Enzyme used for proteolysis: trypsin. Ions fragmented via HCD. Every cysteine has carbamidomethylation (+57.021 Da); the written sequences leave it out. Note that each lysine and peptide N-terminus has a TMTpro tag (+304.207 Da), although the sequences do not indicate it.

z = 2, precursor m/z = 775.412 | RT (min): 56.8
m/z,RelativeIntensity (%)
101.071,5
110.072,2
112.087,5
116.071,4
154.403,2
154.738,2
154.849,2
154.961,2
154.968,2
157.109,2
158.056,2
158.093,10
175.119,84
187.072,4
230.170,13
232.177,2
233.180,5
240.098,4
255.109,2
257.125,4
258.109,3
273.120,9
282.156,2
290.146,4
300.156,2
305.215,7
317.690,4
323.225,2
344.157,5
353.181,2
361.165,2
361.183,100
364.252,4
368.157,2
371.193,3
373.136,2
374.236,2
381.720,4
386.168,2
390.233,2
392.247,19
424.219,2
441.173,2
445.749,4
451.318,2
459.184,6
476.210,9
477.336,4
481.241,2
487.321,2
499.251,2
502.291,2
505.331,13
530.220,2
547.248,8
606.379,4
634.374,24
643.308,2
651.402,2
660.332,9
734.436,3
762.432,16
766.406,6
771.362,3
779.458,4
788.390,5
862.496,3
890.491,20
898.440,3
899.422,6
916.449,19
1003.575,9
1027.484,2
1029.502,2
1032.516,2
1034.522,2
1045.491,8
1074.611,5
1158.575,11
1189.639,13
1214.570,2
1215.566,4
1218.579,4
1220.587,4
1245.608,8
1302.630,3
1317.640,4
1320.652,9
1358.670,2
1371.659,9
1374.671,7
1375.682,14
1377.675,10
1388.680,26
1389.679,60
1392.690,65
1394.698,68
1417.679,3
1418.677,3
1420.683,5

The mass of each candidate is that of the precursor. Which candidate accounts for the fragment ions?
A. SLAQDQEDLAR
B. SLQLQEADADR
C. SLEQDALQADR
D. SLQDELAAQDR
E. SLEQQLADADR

E = SLEQQLADADR. Count the b and y ions that match: 6 for A, 13 for B, 13 for C, 7 for D and 18 for E.

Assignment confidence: very strong
Ion assignments: imm Q 101.071, imm R-NH3 112.087, y1-H2O 157.109, y1-NH3 158.093, y1 175.119, int AD 187.072, int EQ-H2O 240.098, int QQ 257.125, int EQ 258.109, y2-NH3 273.120, y2 290.146, int LAD 300.156, cleaved tag 305.215, y3-NH3 344.157, int LEQ-H2O 353.181, y3 361.183, a1 364.252, int EQQ-H2O 368.157, int LEQ 371.193, int ADAD 373.136, int EQQ 386.168, b1 392.247, y4-NH3 459.184, y4 476.210, a2 477.336, b2-H2O 487.321, int LEQQ 499.251, b2 505.331, y5-NH3 530.220, y5 547.248, a3 606.379, b3 634.374, y6-NH3 643.308, y6 660.332, a4 734.436, b4 762.432, precursor-H2O++ 766.406, y7-NH3 771.362, y7 788.390, a5 862.496, b5 890.491, y8-H2O 898.440, y8-NH3 899.422, y8 916.449, b6 1003.575, y9-H2O 1027.484, y9 1045.491, b7 1074.611, y10 1158.575, b8 1189.639, b10-NH3 1358.670